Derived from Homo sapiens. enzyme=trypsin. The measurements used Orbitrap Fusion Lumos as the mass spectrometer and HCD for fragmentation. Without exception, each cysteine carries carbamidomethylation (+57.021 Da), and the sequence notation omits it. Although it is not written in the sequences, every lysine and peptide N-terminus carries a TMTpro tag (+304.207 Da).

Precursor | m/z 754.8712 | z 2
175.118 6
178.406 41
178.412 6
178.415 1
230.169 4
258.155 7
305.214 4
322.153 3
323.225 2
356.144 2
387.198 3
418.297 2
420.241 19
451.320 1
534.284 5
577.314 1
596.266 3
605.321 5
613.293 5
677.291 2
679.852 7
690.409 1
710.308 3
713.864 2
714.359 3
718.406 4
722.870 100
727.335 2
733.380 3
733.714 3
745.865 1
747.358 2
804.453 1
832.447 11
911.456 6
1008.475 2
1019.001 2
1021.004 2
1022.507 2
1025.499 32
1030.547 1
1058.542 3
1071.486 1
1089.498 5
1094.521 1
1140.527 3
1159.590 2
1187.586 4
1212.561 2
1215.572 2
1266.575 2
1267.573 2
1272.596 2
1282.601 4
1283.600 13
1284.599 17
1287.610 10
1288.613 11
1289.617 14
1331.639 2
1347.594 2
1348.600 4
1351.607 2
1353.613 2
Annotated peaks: 175.118 [y1]; 258.155 [y2-CH4SO]; 305.214 [intact tag]; 322.153 [y2]; 387.198 [y3-CH4SO]; 420.241 [b1]; 534.284 [b2]; 605.321 [b3]; 613.293 [y5-CH4SO]; 677.291 [y5]; 690.409 [a4]; 718.406 [b4]; 722.870 [p-CH4SO++]; 727.335 [y6-CH4SO]; 745.865 [p-H2O++]; 804.453 [a5]; 832.447 [b5]; 911.456 [y8-CH4SO]; 1025.499 [y9-CH4SO]; 1030.547 [a7]; 1058.542 [b7]; 1071.486 [y9-H2O]; 1089.498 [y9]; 1159.590 [a8]; 1187.586 [b8]
Suggested sequence: N(deam)NALNPEEM(ox)R
Confidence: high
Modifications: deamidation on N1 and oxidation on M9; Molecular formula: C55[13C]7H102N16[15N]2O23S; Mass error: +1.1 ppm; Backbone bonds with an ion: 8 of 9; Protein match: Importin subunit alpha-7 (KPNA6, O60684); Position in protein: 19-28; Protein's organism: Homo sapiens; Precursor neutral mass: 1507.728 Da; Order taken from the database: P6-E7